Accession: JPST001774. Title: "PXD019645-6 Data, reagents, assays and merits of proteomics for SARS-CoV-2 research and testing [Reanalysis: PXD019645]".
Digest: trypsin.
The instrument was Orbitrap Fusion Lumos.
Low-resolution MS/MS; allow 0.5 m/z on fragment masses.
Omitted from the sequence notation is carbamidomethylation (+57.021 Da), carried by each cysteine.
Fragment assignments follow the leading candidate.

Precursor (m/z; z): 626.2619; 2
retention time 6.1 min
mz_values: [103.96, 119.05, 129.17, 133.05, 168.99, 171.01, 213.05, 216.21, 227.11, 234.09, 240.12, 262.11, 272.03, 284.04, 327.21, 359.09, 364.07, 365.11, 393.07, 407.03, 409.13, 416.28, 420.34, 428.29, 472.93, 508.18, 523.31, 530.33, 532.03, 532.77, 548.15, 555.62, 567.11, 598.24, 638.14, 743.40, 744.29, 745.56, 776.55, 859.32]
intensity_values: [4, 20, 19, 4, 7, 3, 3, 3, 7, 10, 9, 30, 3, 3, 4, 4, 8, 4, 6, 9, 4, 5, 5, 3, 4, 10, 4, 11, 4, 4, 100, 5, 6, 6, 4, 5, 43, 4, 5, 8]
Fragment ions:
y3 +CGK: 364.07
y5 +PS: 548.15
y7 +PV: 744.29
y8 +D: 859.32
b2 +TC: 262.11
b3 +M: 393.07
b4 +D: 508.18
y1-H2O: 129.17
a2: 234.09
imm(M): 103.96
Plausible peptides:
- TCMDPVPSCGK (very high, 99%)
PTMs: only the fixed ones
Calculated monoisotopic mass: 1250.5094 Da
Precursor mass error: -0.1 ppm
Neutral mass: 1250.509 Da
Order taken from the database: T1-C2, P5-V6, P7-S8, C9-K11